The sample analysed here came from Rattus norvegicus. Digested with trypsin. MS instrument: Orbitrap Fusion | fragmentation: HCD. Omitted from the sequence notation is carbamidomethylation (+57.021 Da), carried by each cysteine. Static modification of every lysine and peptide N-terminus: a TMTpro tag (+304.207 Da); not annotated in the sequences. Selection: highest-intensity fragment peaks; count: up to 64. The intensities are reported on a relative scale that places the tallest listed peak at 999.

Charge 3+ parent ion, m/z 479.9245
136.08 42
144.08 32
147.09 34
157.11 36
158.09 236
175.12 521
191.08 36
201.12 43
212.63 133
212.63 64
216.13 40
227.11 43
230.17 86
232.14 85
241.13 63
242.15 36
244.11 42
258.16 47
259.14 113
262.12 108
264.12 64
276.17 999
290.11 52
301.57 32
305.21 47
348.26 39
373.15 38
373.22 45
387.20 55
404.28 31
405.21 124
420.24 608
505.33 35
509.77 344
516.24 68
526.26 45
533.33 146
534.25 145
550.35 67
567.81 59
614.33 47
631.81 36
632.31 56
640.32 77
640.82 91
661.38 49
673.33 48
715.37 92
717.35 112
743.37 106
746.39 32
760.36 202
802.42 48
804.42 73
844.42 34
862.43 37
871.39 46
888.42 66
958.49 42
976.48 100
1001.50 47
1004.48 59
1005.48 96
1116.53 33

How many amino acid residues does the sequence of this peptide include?
The peptide is 9 residues long.

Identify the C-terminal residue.
R = arginine.

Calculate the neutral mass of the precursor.
From (m/z − 1.00728) × 3 we get 1436.752 Da.

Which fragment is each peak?
175.12 [y1 +R] | 276.17 [y2 +T] | 405.21 [y3 +E] | 534.25 [y4 +E] | 509.77 [y8^2] | 420.24 [b1 +D] | 533.33 [b2 +L] | 661.38 [b3 +Q] | 157.11 [y1-H2O] | 158.09 [y1-NH3] | 258.16 [y2-H2O] | 259.14 [y2-NH3] | 387.20 [y3-H2O] | 516.24 [y4-H2O] | 673.33 [y5-NH3] | 760.36 [y6-NH3] | 888.42 [y7-NH3] | 1001.50 [y8-NH3] | 505.33 [a2] | 242.15 [int LQ] | 305.21 [intact tag]

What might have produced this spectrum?
DLQSREETR [secure, 99%]

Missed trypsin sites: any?
The peptide has 1, after R5.